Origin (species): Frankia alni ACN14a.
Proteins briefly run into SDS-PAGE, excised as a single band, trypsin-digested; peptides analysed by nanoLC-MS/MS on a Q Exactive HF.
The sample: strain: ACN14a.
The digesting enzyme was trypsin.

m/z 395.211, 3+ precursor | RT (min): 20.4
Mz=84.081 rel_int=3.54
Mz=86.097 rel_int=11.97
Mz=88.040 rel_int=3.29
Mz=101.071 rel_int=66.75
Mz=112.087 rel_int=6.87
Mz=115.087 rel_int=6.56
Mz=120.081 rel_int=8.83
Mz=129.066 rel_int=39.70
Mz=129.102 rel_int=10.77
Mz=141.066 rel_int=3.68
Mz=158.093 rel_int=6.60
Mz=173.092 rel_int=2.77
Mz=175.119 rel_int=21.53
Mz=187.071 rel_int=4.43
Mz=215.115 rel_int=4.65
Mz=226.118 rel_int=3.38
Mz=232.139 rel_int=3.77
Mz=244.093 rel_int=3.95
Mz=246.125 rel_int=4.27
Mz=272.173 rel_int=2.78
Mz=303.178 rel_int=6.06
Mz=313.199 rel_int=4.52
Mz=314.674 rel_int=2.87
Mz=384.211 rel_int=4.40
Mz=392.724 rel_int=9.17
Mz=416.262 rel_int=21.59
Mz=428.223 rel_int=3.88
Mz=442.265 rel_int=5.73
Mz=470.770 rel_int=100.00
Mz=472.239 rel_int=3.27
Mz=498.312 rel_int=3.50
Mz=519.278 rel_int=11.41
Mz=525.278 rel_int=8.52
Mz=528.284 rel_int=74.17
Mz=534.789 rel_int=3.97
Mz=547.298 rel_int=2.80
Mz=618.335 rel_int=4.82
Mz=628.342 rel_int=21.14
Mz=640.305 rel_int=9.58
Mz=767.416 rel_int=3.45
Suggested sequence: GADGVRPDLAGR
P(correct): 0.99
PTMs: none; Molecular formula: C48H82N18O17; Calculated monoisotopic mass: 1182.6105 Da; Explained intensity: 83%; Bond coverage: 8 of 11; Source protein: Coenzyme A biosynthesis bifunctional protein CoaBC (coaBC, Q0RF86); Position in protein: 197-208
Assigned peaks:
175.119  y1 +R
232.139  y2 +G
303.178  y3 +A
416.262  y4 +L
628.342  y6 +PD
314.674  y6 2+
392.724  y7 2+ +R
470.770  y9 2+ +GV
528.284  y10 2+ +D
129.066  b2 +GA
244.093  b3 +D
158.093  y1-NH3
215.115  y2-NH3
767.416  y7-NH3
384.211  y7-NH3 2+
519.278  y10-H2O 2+
101.071  a2
187.071  int AD
313.199  int GVR
428.223  int DGVR
86.097  L/I immonium
88.040  D immonium
112.087  R-NH3 immonium